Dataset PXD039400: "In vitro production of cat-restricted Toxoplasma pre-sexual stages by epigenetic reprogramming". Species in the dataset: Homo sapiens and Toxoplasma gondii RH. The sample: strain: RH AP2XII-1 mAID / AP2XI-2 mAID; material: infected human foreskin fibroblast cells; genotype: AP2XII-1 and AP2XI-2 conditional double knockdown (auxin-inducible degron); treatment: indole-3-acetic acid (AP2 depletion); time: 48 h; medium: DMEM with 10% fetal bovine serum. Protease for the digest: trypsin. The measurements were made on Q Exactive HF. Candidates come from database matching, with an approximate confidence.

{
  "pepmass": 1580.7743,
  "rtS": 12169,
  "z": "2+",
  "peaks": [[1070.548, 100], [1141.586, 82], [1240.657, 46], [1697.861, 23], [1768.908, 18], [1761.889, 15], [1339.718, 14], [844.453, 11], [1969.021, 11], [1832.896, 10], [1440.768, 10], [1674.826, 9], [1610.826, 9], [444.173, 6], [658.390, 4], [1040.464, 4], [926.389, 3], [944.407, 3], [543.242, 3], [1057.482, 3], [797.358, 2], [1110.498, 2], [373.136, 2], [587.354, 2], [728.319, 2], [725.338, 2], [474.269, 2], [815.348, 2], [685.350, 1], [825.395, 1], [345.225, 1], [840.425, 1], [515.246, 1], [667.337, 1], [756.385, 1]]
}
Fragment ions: y3 +VAR at 345.23 | y4 +E at 474.27 | y5 +L at 587.35 | y6 +A at 658.39 | y8 +GE at 844.45 | y10 +PE at 1070.55 | y11 +A at 1141.59 | y12 +V at 1240.66 | y13 +V at 1339.72 | y14 +T at 1440.77 | y16 +SM[Oxidation] at 1674.83 | y17 +S at 1761.89 | y18 +A at 1832.90 | b3 +NEE at 373.14 | b4 +A at 444.17 | b5 +V at 543.24 | b7 +GQ at 728.32 | b8 +S at 815.35 | b9 +E at 944.41 | b10 +L at 1057.48 | y17-CH4SO at 1697.86 | y18-CH4SO at 1768.91 | y20-CH4SO at 1969.02 | b9-H2O at 926.39 | b10-NH3 at 1040.46 | b11-H2O at 1110.50 | a5 at 515.25
Interpretation: NEEAVGQSELASLASSM[Oxidation]TVVAPEGEALEVAR
Confidence: 99%
Runners-up: none
Molecular formula: C131H218N36O52S | Error: +3.1 ppm | Share of listed intensity explained: 95% | Backbone bonds with an ion: 20 of 30 | Observed mass: 3159.534 Da | Order taken from the database: N1-E3, G6-Q7, A11-L13, S16-M17, P22-E23, G24-E25, V29-R31